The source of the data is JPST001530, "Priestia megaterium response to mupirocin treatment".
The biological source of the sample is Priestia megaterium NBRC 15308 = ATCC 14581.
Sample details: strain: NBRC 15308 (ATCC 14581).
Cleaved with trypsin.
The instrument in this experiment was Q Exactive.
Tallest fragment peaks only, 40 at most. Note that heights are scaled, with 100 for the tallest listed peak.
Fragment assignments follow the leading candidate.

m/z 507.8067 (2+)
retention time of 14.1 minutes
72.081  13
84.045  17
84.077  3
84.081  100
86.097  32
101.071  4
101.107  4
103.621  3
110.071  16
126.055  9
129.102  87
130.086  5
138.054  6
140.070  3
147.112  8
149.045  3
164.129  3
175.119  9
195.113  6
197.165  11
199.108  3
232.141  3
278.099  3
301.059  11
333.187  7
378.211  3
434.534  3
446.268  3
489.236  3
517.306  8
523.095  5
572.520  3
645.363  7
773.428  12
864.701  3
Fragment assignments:
- 175.12: y1
- 333.19: y3
- 446.27: y4
- 517.31: y5
- 645.36: y6
- 773.43: y7
- 378.21: y7-H2O 2+
- 101.11: a1
- 84.05: immonium Q-NH3
- 84.08: immonium K-NH3
- 86.10: immonium L/I
- 101.07: immonium Q
Best hit: KIQQAIASR, probability 0.99
Modifications: none; Elemental formula: C43H79N15O13; Share of listed intensity explained: 49%; Bond coverage: 6 of 8; Observed mass: 1013.599 Da